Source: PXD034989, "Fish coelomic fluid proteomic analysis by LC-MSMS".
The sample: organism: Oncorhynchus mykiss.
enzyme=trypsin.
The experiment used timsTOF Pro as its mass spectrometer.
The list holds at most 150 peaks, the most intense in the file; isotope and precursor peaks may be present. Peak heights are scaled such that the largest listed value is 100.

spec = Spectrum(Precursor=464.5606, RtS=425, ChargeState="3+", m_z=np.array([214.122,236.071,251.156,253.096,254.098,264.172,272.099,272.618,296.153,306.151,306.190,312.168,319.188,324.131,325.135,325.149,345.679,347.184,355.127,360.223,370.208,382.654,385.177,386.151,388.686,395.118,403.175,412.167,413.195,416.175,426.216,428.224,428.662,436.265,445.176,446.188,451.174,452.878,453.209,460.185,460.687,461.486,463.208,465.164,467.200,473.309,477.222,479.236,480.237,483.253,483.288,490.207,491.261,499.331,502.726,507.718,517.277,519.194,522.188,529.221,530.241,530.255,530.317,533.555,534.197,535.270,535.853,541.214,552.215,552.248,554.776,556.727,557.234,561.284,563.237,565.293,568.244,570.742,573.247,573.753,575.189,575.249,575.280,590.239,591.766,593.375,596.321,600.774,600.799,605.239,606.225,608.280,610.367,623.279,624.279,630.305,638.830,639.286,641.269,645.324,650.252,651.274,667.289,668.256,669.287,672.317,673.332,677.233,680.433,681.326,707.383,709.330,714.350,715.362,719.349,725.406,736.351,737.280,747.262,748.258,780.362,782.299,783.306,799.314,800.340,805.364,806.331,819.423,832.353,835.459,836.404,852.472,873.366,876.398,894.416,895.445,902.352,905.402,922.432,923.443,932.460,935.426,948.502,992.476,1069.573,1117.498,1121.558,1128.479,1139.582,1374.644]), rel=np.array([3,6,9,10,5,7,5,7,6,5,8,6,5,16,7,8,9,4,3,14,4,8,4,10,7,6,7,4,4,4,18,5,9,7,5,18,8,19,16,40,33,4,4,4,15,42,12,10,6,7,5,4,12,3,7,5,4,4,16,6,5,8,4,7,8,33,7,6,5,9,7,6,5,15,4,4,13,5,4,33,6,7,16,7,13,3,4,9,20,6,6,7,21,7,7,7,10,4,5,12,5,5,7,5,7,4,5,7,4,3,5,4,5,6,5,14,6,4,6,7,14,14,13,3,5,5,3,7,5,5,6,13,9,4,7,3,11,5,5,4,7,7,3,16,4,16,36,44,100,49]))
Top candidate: DHASEQNHINVK
Match confidence: 99%
Alternative assignments: none
Elemental formula: C57H90N20O21; Precursor error: +0.7 ppm; Explained intensity: 41%; Observed mass: 1390.660 Da
Explained peaks: [(1139.582, "y10"), (1128.479, "b10-18"), (473.309, "y4"), (460.185, "b8^2+"), (1121.558, "y10-18"), (573.753, "b10^2+"), (460.687, "b8^2+ isotope"), (610.367, "y5"), (426.216, "y11^3+"), (324.131, "b3"), (522.188, "b5-18"), (561.284, "y10-18^2+"), (360.223, "y3"), (782.299, "b7"), (852.472, "y7"), (783.306, "b7 isotope"), (491.261, "y8^2+"), (902.352, "b8-17"), (638.830, "y11^2+"), (253.096, "b2"), (479.236, "internal-NHIN"), (451.174, "b8-18^2+"), (382.654, "b7-18^2+"), (623.279, "b11^2+"), (630.305, "y11-17^2+"), (325.135, "b3 isotope"), (480.237, "internal-NHIN isotope"), (507.718, "b9-18^2+"), (707.383, "y6-17"), (835.459, "y7-17"), (650.252, "b6-18"), (668.256, "b6"), (416.175, "internal-ASEQ")]